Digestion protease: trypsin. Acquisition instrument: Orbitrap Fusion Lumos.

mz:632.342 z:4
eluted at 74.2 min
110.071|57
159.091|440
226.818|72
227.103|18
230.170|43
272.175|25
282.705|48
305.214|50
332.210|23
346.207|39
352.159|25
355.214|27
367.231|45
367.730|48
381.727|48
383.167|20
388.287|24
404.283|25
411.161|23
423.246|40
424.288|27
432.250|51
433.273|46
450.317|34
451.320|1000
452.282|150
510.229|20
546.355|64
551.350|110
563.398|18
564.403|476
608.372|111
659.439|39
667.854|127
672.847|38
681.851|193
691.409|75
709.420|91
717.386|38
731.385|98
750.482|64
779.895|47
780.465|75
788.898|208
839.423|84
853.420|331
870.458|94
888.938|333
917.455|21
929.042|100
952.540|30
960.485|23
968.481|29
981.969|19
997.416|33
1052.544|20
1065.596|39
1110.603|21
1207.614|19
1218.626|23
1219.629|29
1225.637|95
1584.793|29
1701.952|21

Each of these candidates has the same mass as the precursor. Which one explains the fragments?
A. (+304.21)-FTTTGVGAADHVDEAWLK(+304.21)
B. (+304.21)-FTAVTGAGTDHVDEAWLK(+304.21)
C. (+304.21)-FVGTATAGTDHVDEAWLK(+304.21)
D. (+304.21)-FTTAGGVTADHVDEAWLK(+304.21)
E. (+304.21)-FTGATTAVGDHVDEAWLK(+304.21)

It is C, (+304.21)-FVGTATAGTDHVDEAWLK(+304.21). Matched b and y ion counts: 14 for A, 15 for B, 18 for C, 14 for D and 14 for E.

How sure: very high, 99%
Peaks accounted for: imm(H) 110.071, imm(W) 159.091, y2++ 282.705, cleaved tag 305.214, internal DHV 352.159, y3-NH3++ 367.231, internal GTDH 411.161, a1 424.288, y1 451.320, b1 452.282, b2 551.350, y2 564.403, b3 608.372, b11-H2O++ 672.847, b11++ 681.851, b4-H2O 691.409, b4 709.420, b12++ 731.385, y3 750.482, b13-H2O++ 779.895, b13++ 788.898, b14++ 853.420, b15++ 888.938, b7 952.540, b16++ 981.969, y6 1065.596, b9 1110.603, b10 1225.637